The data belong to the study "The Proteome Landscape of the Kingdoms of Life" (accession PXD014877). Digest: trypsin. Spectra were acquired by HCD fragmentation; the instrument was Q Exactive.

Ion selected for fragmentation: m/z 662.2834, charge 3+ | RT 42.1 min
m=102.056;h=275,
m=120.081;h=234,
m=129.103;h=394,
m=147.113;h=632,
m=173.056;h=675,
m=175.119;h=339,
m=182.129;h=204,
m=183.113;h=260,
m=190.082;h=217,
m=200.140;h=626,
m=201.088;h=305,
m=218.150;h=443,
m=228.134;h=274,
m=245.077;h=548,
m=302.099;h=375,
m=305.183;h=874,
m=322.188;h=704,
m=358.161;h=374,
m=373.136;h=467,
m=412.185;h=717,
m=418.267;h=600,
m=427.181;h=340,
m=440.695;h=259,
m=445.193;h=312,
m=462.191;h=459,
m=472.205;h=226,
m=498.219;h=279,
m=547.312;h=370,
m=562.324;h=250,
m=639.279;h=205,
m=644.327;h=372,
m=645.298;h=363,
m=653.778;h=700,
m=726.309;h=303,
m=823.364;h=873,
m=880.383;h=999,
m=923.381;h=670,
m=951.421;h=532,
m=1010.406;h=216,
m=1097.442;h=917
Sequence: GDEAVTSSTGEAGPSC(+57.02)SSTGK (0.99)
Modifications: carbamidomethylation on C16 | Elemental formula: C76H125N23O37S | Error: -2.2 ppm | Protein match: protein-serine/threonine phosphatase (PPM1G, A0A8V0Y864) | Residues: 220-240 | Protein's organism: Gallus gallus | Stretches of unproven order: G1-D2, T6-E11, C16-S18, T19-G20
Ion assignments:
102.056  imm(E)
129.103  y1-H2O
147.113  y1
173.056  b2
302.099  b3
305.183  y3
373.136  b4
412.185  y8²⁺
440.695  y9²⁺
472.205  b5
639.279  y6
726.309  y7
823.364  y8
880.383  y9
951.421  y10